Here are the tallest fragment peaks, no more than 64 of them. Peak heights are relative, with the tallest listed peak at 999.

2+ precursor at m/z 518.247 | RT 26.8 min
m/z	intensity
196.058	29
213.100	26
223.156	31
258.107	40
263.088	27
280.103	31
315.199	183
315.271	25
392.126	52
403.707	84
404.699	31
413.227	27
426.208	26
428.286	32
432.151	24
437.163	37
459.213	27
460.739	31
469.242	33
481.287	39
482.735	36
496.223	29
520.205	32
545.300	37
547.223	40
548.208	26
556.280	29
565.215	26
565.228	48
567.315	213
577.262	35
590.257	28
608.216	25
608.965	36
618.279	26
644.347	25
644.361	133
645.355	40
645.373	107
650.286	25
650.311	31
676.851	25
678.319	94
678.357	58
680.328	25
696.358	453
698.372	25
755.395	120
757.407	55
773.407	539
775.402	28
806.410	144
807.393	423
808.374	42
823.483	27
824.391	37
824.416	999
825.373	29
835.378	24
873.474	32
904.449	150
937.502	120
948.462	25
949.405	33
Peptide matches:
- MMESEIPAK (confidence 99%)
Mods: none | Theoretical neutral mass: 1034.4777 Da | Intensity explained: 23% | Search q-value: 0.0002 | Protein: Metallo-beta-lactamase domain-containing protein (NEF87_003180, A0ABY6HTY6) | Organism: Candidatus Lokiarchaeum | Residues whose order the peaks leave open: S4-E5, P7-K9
Fragment ions: 263.088 -> b2, 315.199 -> y3, 392.126 -> b3, 428.286 -> y4, 608.216 -> b5, 644.361 -> y6, 755.395 -> y7-H2O, 773.407 -> y7, 904.449 -> y8

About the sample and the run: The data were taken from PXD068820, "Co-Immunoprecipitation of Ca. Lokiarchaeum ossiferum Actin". Source organism: Candidatus Lokiarchaeum ossiferum. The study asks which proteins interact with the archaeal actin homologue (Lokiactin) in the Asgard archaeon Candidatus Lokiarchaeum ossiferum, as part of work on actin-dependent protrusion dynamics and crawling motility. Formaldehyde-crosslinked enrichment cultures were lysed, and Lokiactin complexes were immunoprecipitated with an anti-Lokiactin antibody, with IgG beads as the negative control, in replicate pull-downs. Conditions of this sample: material: formaldehyde-crosslinked cell lysate; treatment: IgG beads (control); extract: immunoprecipitation, on-bead digest. Protease used: trypsin. Run on timsTOF HT.